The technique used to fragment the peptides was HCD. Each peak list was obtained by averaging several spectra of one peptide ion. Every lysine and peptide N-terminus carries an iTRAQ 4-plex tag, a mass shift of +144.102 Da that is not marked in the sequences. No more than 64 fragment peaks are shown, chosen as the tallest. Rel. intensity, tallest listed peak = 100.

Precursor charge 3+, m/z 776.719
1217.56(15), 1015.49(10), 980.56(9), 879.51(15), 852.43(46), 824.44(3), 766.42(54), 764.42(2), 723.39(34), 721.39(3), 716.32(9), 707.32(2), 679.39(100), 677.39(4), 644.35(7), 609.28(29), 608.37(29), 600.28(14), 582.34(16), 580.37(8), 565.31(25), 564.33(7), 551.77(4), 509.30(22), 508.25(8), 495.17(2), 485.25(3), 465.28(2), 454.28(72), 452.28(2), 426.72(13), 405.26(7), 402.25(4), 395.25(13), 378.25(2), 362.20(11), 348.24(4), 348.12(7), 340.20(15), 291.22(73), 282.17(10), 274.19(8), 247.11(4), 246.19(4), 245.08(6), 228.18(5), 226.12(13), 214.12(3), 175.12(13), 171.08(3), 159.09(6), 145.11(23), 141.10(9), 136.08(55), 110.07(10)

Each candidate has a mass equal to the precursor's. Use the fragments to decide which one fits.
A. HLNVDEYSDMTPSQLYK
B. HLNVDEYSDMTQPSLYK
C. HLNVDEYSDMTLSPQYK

C, peptide HLNVDEYSDMTLSPQYK. Matched ions (b and y): 17 for A, 17 for B and 21 for C.

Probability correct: 99%
What each peak is:
291.22 y1
454.28 y2
582.34 y3
679.39 y4
340.20 y4 2+
766.42 y5
879.51 y6
980.56 y7
282.17 b1
395.25 b2
509.30 b3
608.37 b4
723.39 b5
362.20 b5 2+
852.43 b6
426.72 b6 2+
1015.49 b7
508.25 b7 2+
551.77 b8 2+
1217.56 b9
609.28 b9 2+
274.19 y1-NH3
564.33 y3-H2O
565.31 y3-NH3
600.28 b9-H2O 2+
716.32 b11-H2O 2+
580.37 a4
824.44 a6
214.12 internal NV
226.12 internal PQ
245.08 internal DE
348.12 internal DMT
495.17 internal DEYS
110.07 imm H
136.08 imm Y
145.11 cleaved tag